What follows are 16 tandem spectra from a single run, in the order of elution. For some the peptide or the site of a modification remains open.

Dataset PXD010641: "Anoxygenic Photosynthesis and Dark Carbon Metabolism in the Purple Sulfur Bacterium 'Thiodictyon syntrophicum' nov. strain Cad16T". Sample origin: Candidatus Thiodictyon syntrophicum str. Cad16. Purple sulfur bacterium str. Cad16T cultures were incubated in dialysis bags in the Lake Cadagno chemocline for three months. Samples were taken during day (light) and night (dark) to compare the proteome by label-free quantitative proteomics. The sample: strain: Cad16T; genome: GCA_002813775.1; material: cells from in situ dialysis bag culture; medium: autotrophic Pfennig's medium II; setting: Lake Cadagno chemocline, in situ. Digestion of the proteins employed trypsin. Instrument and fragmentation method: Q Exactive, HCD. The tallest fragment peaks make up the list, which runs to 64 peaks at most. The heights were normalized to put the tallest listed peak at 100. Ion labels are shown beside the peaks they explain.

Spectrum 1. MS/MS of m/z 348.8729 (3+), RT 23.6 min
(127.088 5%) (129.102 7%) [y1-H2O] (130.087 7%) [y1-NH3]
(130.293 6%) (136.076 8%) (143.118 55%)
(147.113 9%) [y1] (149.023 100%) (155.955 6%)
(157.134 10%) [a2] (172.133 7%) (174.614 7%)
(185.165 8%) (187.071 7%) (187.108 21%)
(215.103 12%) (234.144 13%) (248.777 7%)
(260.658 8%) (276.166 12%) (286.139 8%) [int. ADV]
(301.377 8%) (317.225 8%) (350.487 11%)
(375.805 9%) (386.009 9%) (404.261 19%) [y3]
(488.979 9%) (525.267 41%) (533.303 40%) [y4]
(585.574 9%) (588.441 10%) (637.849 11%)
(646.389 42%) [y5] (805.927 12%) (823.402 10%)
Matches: {"LADVLETRK": "fairly high"}
Mods: none
Chemical formula: C45H81N13O15
Explained intensity: 25%

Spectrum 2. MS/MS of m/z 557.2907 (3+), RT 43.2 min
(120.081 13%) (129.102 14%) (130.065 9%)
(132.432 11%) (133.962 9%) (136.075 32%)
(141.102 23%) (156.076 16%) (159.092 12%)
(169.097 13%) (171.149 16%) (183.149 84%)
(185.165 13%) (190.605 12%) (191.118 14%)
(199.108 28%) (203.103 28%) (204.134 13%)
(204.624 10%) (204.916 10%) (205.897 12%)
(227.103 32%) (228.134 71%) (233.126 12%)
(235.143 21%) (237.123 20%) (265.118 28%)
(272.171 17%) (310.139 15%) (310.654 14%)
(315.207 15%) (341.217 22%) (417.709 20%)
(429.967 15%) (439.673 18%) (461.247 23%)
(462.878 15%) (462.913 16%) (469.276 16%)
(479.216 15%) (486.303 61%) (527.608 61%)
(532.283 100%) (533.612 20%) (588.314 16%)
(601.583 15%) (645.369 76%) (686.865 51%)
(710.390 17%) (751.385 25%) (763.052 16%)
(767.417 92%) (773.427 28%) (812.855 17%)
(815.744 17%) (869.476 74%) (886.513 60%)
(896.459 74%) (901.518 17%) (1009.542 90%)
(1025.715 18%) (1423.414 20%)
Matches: no peptide assigned

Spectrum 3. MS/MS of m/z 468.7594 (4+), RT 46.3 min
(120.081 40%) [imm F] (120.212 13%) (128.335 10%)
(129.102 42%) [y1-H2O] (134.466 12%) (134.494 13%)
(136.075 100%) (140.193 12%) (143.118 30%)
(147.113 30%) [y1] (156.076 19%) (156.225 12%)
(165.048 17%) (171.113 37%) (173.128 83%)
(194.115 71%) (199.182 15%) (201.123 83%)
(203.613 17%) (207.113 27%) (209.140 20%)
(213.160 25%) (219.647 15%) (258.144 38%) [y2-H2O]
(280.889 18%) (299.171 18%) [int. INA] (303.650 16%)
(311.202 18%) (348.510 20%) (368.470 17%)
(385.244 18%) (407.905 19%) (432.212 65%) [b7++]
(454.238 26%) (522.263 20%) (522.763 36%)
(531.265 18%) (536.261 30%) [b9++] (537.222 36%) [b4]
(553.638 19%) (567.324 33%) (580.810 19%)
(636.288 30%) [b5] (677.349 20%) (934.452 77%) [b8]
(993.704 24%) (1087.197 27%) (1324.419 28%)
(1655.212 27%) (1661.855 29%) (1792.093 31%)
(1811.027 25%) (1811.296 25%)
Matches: {"HFDHVINAHVILTVEK": "fairly high"}
Mods: none
Chemical formula: C86H134N24O23
Explained intensity: 26%

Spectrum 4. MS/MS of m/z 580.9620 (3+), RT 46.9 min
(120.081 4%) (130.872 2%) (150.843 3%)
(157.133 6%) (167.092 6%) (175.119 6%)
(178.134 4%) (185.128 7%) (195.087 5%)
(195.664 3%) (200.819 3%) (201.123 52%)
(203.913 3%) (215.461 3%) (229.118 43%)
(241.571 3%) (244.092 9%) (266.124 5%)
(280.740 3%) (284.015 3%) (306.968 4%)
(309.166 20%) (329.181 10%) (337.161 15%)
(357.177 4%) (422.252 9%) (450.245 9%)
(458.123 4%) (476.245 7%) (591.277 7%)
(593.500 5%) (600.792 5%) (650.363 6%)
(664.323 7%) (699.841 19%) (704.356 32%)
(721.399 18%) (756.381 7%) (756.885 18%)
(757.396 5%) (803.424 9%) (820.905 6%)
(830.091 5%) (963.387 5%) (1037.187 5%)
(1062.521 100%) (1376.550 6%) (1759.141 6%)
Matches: no reliable match

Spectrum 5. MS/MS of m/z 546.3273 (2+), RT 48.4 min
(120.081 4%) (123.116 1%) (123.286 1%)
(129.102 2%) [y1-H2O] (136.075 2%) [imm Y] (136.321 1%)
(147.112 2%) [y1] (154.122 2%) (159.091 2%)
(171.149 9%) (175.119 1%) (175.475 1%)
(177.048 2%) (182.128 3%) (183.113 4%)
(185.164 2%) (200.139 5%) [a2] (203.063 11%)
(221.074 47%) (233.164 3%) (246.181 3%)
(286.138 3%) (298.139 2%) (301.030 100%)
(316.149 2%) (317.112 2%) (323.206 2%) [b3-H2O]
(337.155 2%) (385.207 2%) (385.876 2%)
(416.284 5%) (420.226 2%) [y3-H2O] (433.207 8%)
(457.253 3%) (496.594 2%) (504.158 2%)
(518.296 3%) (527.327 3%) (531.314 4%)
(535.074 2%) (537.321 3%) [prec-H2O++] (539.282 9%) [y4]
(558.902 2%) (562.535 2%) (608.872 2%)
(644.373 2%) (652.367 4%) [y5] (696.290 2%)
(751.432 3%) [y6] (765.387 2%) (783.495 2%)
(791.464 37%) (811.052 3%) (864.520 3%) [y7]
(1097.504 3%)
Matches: {"QVLVLTQYK": "fairly high"}
Mods: none
Chemical formula: C51H86N12O14
Explained intensity: 11%

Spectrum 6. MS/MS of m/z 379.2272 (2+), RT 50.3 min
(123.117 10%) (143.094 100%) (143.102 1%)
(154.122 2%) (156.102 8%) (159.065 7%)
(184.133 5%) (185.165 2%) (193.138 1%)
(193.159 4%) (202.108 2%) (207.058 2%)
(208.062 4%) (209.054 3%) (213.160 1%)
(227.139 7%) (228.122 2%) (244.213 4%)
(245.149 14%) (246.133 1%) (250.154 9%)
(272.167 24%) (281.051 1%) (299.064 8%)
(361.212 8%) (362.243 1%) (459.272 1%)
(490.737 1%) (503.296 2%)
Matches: no reliable match

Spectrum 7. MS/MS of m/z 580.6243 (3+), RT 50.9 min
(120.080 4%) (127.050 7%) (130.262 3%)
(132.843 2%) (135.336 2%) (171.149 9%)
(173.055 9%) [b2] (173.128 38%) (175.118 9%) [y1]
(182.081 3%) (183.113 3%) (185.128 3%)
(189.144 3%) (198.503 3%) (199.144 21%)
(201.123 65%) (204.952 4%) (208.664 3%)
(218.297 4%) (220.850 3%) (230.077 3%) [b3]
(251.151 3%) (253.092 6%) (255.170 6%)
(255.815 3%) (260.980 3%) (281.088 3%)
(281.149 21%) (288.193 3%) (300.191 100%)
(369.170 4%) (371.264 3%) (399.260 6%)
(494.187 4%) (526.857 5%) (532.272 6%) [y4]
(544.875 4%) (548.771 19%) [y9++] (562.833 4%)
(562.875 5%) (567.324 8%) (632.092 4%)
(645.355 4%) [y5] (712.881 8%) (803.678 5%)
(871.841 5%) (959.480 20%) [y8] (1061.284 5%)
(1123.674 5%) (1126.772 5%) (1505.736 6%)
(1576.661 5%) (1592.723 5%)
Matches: {"GDGSLTLHGEQLELDR": "fairly high"}
Mods: none
Chemical formula: C72H118N22O28
Explained intensity: 14%

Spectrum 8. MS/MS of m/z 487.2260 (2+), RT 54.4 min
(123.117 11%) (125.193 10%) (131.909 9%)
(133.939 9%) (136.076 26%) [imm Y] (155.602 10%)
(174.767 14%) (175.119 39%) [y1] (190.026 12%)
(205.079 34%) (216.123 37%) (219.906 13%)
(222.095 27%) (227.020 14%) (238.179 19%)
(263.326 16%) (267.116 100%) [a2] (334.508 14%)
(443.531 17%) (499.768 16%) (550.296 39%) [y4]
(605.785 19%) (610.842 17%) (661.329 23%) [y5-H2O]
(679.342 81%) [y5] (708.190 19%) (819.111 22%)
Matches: {"MYEFLDR": "medium"}

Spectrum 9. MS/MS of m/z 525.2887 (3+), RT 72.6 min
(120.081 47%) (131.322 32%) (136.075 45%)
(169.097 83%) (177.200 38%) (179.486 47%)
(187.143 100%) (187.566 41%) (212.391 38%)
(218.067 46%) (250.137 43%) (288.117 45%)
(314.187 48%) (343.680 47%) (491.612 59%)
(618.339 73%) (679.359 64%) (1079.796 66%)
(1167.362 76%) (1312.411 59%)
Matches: no peptide assigned

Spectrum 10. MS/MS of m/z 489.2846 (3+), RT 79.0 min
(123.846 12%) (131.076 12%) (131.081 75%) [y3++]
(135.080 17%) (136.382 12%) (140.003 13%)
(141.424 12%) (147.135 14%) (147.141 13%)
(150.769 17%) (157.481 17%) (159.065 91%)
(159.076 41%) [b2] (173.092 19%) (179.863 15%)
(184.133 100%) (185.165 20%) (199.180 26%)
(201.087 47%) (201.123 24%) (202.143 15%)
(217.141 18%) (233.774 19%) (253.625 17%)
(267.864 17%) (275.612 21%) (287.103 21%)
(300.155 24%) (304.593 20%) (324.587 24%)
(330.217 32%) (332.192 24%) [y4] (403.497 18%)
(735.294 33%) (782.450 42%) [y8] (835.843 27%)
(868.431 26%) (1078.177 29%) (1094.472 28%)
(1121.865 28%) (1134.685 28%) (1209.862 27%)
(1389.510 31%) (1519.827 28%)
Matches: {"SAAEVILTVLHAGGK": "low"}

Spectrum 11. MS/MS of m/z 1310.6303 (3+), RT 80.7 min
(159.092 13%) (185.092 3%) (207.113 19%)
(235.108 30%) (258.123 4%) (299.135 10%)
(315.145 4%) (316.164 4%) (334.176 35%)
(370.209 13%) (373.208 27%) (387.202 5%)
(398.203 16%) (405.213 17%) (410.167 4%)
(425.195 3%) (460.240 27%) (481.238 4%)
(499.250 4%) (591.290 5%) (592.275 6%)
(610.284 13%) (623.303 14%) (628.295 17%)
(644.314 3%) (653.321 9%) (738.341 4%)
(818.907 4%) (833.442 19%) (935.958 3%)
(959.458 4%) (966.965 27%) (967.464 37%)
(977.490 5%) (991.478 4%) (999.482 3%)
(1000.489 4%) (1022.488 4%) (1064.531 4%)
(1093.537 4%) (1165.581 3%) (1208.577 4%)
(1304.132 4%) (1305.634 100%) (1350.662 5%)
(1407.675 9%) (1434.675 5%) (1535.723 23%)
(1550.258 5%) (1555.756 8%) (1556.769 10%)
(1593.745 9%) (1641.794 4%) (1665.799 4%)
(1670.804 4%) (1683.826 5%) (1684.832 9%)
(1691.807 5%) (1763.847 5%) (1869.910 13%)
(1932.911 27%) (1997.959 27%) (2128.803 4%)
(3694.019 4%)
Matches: not identified

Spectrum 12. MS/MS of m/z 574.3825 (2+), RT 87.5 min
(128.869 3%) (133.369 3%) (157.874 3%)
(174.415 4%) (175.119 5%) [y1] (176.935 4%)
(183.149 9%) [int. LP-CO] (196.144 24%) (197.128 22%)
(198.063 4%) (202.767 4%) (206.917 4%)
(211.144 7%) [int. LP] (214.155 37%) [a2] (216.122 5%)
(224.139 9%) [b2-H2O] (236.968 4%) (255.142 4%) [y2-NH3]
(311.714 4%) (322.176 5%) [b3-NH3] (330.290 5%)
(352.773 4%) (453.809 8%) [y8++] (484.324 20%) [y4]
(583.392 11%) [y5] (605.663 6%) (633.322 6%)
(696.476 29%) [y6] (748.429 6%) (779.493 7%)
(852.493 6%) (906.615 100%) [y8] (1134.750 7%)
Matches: {"QLPLLVVLPR": "fairly high"}
Mods: none
Chemical formula: C55H98N14O12
Explained intensity: 64%

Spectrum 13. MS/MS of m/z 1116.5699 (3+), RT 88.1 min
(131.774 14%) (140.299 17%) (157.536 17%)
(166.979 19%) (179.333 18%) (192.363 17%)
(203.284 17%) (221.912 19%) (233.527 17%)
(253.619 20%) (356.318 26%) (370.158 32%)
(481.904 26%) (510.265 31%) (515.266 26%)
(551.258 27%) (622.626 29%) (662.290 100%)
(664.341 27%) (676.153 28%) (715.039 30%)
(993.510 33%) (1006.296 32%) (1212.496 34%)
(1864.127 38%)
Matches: unknown

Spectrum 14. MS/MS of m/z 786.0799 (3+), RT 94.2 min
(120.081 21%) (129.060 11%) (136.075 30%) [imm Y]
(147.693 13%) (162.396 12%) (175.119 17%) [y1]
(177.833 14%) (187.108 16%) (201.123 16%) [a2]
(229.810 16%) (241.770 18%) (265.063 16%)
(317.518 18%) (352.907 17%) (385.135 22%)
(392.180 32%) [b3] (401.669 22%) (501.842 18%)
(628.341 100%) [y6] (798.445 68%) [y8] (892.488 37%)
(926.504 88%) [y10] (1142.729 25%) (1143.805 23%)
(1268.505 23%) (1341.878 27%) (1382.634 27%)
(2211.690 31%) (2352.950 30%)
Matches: {"EVYLIEEPMAAAIGAGLPVGEAR": "low"}

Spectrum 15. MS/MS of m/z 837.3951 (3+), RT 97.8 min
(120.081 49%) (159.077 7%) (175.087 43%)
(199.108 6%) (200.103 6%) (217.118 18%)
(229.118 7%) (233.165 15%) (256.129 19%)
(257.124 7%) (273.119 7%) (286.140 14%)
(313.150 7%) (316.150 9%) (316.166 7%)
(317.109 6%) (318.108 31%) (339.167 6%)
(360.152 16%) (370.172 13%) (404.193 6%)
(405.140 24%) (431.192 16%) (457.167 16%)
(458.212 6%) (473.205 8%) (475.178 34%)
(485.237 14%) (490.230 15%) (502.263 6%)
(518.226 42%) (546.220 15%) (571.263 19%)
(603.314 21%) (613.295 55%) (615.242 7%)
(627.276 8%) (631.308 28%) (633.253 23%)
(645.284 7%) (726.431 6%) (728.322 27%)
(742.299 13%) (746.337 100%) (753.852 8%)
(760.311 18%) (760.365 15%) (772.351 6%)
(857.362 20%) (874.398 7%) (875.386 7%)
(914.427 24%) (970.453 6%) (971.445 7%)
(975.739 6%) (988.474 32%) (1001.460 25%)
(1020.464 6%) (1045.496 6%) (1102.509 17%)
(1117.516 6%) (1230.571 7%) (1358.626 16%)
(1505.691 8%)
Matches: no confident match

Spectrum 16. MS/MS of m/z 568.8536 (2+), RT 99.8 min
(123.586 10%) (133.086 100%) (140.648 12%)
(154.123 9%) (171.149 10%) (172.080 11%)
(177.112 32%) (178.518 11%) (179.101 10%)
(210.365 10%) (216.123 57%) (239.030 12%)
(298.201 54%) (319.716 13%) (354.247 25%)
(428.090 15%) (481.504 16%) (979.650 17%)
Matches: unknown